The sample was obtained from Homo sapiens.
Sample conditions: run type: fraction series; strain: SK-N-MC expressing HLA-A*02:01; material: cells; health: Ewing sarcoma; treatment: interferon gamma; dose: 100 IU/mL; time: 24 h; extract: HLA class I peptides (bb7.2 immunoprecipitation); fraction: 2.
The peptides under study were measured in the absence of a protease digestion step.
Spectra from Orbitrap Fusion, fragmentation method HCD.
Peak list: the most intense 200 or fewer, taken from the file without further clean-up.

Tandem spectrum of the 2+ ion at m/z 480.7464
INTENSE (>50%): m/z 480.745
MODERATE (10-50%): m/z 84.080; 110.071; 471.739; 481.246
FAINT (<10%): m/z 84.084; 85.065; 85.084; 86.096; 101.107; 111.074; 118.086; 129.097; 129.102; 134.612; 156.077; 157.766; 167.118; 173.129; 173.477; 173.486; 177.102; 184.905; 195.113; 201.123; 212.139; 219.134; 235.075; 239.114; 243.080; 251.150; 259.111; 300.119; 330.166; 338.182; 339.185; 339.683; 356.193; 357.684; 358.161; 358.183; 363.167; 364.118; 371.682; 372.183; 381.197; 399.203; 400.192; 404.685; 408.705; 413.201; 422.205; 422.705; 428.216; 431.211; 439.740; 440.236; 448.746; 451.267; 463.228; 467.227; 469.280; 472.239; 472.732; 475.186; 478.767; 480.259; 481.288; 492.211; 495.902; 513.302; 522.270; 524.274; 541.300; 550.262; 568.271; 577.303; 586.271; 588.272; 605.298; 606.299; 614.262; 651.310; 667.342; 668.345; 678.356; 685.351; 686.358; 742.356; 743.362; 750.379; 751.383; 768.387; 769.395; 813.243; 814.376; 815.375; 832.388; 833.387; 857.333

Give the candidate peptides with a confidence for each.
{"KM(ox)SEIHTV": "secure, 99%"}

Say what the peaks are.
* 84.08 = imm K-NH3
* 85.08 = imm K-NH3 iso1
* 86.10 = imm L/I
* 101.11 = a1
* 110.07 = imm H
* 111.07 = imm H iso1
* 118.09 = y1
* 201.12 = y2-H2O
* 212.14 = b2-CH4SO
* 219.13 = y2
* 235.08 = int(M(ox)S)
* 239.11 = int(HT)
* 251.15 = int(IH)
* 259.11 = b2-NH3
* 330.17 = int(SEI)
* 338.18 = y3-H2O
* 339.19 = y3-H2O iso1
* 356.19 = y3
* 363.17 = b3
* 364.12 = int(M(ox)SE)
* 371.68 = b6++
* 372.18 = b6++ iso1
* 413.20 = b7-H2O++
* 422.21 = b7++
* 422.71 = b7++ iso1
* 428.22 = b4-CH4SO
* 448.75 = p-CH4SO++
* 451.27 = y4-H2O
* 467.23 = int(SEIH)
* 469.28 = y4
* 471.74 = p-H2O++
* 472.24 = p-H2O++ iso1
* 475.19 = b4-NH3
* 480.75 = p++
* 481.25 = p++ iso1
* 492.21 = b4
* 541.30 = b5-CH4SO
* 577.30 = a5
* 588.27 = b5-NH3
* 605.30 = b5
* 606.30 = b5 iso1
* 667.34 = y6-H2O
* 668.35 = y6-H2O iso1
* 678.36 = b6-CH4SO
* 685.35 = y6
* 686.36 = y6 iso1
* 742.36 = b6
* 743.36 = b6 iso1
* 768.39 = y7-CH4SO
* 769.40 = y7-CH4SO iso1
* 814.38 = y7-H2O
* 815.38 = y7-H2O iso1
* 832.39 = y7
* 833.39 = y7 iso1